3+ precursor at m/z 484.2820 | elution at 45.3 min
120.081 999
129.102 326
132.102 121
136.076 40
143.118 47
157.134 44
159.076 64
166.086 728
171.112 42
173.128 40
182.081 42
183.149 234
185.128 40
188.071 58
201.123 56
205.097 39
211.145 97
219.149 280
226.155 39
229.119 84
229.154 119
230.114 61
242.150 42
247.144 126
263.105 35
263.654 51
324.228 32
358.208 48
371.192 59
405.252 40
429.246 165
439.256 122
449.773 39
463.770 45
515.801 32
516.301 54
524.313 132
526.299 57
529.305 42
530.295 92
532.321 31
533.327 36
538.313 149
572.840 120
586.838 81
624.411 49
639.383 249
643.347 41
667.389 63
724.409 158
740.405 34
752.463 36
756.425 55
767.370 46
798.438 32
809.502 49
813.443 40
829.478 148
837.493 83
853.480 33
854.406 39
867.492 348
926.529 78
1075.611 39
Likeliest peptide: FVKTEKSAALPIF
How sure: 0.65
Observed mass: 1449.824 Da
Peak assignments:
| m/z | ion |
|---|---|
| 166.09 | y1+ |
| 247.14 | b2+ |
| 1075.61 | b10+ |
| 538.31 | b10++ |
| 586.84 | b11++ |
| 829.48 | y8-NH3+ |
| 530.30 | y10-NH3++ |
| 358.21 | b3-NH3+ |
| 529.31 | b10-H2O++ |
| 219.15 | a2+ |
| 230.11 | internal SAA |
| 324.23 | internal LPI |
| 120.08 | immonium F |

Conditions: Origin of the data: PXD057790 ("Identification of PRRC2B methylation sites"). The sample was prepared from Homo sapiens. The sample: strain: HEK 293T; extract: chymotrypsin digest. Proteolytic enzyme: chymotrypsin. Spectra were recorded on Q Exactive using HCD fragmentation.